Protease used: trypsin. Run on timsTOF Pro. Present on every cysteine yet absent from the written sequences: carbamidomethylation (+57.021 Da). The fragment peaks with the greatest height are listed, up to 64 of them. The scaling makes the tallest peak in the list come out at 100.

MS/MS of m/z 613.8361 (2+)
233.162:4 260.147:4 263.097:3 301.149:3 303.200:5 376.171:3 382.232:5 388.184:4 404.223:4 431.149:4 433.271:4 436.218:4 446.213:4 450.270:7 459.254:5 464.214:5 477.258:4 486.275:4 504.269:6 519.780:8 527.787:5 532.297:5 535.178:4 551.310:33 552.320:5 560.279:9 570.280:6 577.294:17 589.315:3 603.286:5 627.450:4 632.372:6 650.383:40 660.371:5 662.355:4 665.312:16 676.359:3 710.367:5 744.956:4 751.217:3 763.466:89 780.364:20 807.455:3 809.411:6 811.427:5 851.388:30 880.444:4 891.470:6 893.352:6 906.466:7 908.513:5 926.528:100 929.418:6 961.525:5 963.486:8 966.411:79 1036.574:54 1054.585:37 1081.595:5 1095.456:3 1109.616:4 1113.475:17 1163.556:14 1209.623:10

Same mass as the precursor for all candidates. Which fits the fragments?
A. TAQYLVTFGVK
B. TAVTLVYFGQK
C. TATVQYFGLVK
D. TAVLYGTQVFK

Option A. Matched b and y ions: 12 for A, 1 for B, 1 for C and 1 for D.

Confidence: 0.99
Fragment annotation: 926.528 y8 | 763.466 y7 | 1036.574 y9-H2O | 650.383 y6 | 1054.585 y9 | 551.310 y5 | 577.294 b5 | 963.486 b9-H2O | 450.270 y4 | 906.466 b8-H2O | 632.372 y6-H2O | 382.232 y7++ | 464.214 b4 | 908.513 y8-H2O | 303.200 y3 | 436.218 a4 | 301.149 b3 | 676.359 b6